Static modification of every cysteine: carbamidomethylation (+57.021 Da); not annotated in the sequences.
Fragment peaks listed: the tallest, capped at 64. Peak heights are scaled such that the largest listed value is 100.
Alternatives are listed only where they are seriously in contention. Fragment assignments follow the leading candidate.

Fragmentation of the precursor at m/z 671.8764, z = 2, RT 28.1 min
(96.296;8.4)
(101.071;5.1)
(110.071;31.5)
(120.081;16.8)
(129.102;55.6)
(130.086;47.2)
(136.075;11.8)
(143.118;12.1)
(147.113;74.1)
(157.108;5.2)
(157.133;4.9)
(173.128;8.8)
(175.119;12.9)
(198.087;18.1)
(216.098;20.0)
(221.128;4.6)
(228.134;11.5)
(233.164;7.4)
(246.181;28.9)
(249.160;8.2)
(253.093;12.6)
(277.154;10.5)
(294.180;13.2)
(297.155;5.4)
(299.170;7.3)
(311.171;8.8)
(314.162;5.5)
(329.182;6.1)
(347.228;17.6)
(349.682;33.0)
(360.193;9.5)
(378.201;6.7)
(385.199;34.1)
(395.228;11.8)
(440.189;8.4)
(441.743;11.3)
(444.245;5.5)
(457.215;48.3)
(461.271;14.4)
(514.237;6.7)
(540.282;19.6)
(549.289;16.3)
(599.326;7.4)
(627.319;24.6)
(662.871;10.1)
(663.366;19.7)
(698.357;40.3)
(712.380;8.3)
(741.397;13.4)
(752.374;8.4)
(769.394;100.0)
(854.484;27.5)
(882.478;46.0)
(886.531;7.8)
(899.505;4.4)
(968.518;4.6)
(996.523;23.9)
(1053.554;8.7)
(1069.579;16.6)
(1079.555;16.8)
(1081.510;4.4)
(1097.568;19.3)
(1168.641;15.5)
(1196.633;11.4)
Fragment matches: {"y1 +K": 147.113, "y2 +V": 246.181, "y3 +T": 347.228, "y4 +N": 461.271, "y9": 886.531, "b5": 457.215, "b6 +G": 514.237, "b7 +I": 627.319, "b7++": 314.162, "b8 +A": 698.357, "b8++": 349.682, "b9 +A": 769.394, "b9++": 385.199, "b10 +I": 882.478, "b10++": 441.743, "b11 +N": 996.523, "b12 +T": 1097.568, "b12++": 549.289, "b13 +V": 1196.633, "y1-H2O": 129.102, "y1-NH3": 130.086, "y4-NH3": 444.245, "b5-NH3": 440.189, "b9-NH3": 752.374, "b12-H2O": 1079.555, "b12-H2O++": 540.282, "a7": 599.326, "a9": 741.397, "a10": 854.484, "a12": 1069.579, "a13": 1168.641, "prec-H2O++": 662.871, "prec-NH3++": 663.366, "int NT-H2O": 198.087, "int NT": 216.098, "int IN": 228.134, "int AIN": 299.170, "int INT-H2O": 311.171, "int INT": 329.182}
Call: RGGADGIAAINTVK - 0.99
Modifications: none; Chemical formula: C56H99N19O19; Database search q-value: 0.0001; Protein: NAD-dependent dihydropyrimidine dehydrogenase subunit PreA (preA, Q8X643); Taxon: Escherichia coli

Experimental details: The sample comes from Escherichia coli. The digesting enzyme was trypsin. The peptide ions were fragmented by HCD; the mass spectrometer was Q Exactive.